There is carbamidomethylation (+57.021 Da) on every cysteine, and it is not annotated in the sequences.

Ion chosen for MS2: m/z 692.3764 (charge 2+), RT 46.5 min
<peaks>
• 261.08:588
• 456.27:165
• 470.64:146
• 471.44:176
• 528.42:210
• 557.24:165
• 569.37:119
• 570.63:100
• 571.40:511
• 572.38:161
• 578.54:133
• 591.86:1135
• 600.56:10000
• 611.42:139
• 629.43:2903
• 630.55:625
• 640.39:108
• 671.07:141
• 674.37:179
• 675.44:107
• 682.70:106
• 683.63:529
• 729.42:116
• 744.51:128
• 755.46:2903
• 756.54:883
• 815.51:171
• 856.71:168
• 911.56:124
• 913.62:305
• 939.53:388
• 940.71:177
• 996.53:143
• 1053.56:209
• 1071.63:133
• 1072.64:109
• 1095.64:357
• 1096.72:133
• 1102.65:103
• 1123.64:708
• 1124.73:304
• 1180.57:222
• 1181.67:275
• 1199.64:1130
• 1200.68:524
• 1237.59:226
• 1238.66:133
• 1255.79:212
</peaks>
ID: AIPMRADTGPIGGK
Confidence in the match: very high
Chemical formula: C59H102N18O18S | Bond coverage: 7 of 13 | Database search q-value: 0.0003 | From protein: Proline--tRNA ligase (proS, A0A8I2GS00) | Location: 192-205 | Neutral mass: 1382.738 Da | Order not fixed by the main ion series: A1-I2, P3-D7, P10-I11
Peak labels:
y3: 261.08
y6: 528.42
y12^2+: 600.56
y7: 629.43
y7 isotope: 630.55
prec-H2O^2+: 683.63
b7: 755.46
b7 isotope: 756.54
b9: 913.62
a11: 1095.64
b11: 1123.64
b11 isotope: 1124.73
b12: 1180.57
y12-H2O: 1181.67
y12: 1199.64
y12 isotope: 1200.68
b13: 1237.59
b13 isotope: 1238.66

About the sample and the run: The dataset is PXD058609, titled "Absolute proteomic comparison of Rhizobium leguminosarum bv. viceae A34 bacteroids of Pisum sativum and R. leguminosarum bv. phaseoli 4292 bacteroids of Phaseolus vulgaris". Digestion: trypsin. Instrument used: LTQ Orbitrap. Fragmentation used: CID. Low-resolution MS/MS; allow 0.5 m/z on fragment masses.